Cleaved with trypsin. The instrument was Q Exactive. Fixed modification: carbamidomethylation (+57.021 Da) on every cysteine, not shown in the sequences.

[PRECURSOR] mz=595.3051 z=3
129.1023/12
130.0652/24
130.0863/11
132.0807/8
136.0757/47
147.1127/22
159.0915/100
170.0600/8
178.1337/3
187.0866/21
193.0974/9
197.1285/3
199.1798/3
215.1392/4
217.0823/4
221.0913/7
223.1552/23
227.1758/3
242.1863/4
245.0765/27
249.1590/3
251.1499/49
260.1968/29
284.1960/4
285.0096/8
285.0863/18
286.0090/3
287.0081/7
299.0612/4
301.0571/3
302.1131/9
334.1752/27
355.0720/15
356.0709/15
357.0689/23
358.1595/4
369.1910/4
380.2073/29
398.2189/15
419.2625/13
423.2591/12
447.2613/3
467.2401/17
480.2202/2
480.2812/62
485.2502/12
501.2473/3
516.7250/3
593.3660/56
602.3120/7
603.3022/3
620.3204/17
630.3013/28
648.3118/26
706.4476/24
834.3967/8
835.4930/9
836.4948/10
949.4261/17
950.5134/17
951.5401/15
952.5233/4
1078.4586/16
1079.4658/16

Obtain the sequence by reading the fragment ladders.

Precursor m/z 595.3051 at 3+ works out to 1782.893 Da neutral mass.

The y ladder begins at 19.018 (water plus a proton) and is read from the C-terminus:
y1 147.1127: +128.0949 = K
y2 260.1968: +113.0841 = L/I
y3 423.2591: +163.0623 = Y
y4 480.2812: +57.0221 = G
y5 593.3660: +113.0848 = L/I
y6 706.4476: +113.0816 = L/I
y7 835.4930: +129.0454 = E
y8 950.5134: +115.0204 = D
Remainder from the last y ion to MH+: 833.39 = an open gap

b series, read from the N-terminus, starting from a proton (1.007):
b2 251.1499: +250.1426 = possibly H + L/I (order not shown)
b3 398.2189: +147.0690 = F
b4 485.2502: +87.0313 = S
b5 648.3118: +163.0616 = Y
b6 834.3967: +186.0849 = W
b7 949.4261: +115.0294 = D
b8 1078.4586: +129.0325 = E

Partial sequence: <250.1426>FSYWDELLGYLK. I and L are not distinguished.

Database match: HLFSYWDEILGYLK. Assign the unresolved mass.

HL accounts for the 250.1426 gap (calc. 250.143).
Its calculated mass is 1782.898 Da, and the precursor gives 1782.893.

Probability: 0.99
Fragment assignments: 147.1127 = y1 | 260.1968 = y2 | 423.2591 = y3 | 480.2812 = y4 | 593.3660 = y5 | 706.4476 = y6 | 835.4930 = y7 | 950.5134 = y8 | 251.1499 = b2 | 398.2189 = b3 | 485.2502 = b4 | 648.3118 = b5 | 834.3967 = b6 | 949.4261 = b7 | 1078.4586 = b8 | 129.1023 = y1-18 | 130.0863 = y1-17 | 242.1863 = y2-18 | 380.2073 = b3-18 | 467.2401 = b4-18 | 630.3013 = b5-18 | 223.1552 = a2 | 620.3204 = a5 | 193.0974 = int(GY-28) | 199.1798 = int(IL-28) | 217.0823 = int(DE-28) | 221.0913 = int(GY) | 227.1758 = int(IL) | 245.0765 = int(DE) | 284.1960 = int(ILG) | 302.1131 = int(WD) | 334.1752 = int(LGY) | 358.1595 = int(DEI) | 447.2613 = int(ILGY) | 136.0757 = Imm-Y | 159.0915 = Imm-W | 1079.4658 = b8 13C